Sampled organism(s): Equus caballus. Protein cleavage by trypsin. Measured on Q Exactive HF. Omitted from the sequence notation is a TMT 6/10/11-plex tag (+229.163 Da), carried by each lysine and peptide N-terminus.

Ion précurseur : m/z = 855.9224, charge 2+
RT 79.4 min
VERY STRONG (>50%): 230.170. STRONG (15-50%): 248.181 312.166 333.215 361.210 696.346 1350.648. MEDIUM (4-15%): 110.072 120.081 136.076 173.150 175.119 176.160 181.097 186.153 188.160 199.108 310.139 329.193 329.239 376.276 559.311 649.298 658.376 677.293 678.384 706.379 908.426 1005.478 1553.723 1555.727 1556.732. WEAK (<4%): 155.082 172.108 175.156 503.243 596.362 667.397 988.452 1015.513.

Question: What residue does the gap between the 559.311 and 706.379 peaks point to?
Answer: The gap comes to 147.068. The residue that fits is phenylalanine (F), residue mass 147.068.

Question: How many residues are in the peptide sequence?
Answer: Residues: 13.

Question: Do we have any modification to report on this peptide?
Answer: No modification to report.

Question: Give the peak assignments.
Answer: 175.119: y1 +R, 329.193: y3 +PG, 696.346: y6 +YGF, 908.426: y8 +PD, 1005.478: y9 +P, 503.243: y9++, 1350.648: y12 +PTF, 361.210: b1 +M, 559.311: b3 +PT, 706.379: b4 +F, 1015.513: b7 +PPD, 312.166: y3-NH3, 988.452: y9-NH3, 333.215: a1, 678.384: a4, 155.082: int PG, 181.097: int PT-H2O, 199.108: int PT, 310.139: int PPD, 677.293: int PPDYGF, 120.081: immonium F, 136.076: immonium Y, 230.170: intact tag

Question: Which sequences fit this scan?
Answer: MPTFPPDYGFPGR
Posterior probability: 99%

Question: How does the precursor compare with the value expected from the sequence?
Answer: With a calculated m/z of 855.9292, the error comes to -7.9 ppm.

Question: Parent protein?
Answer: NADH dehydrogenase [ubiquinone] 1 beta subcomplex subunit 7 (NDUFB7, F6QMH7), residues 22 to 34.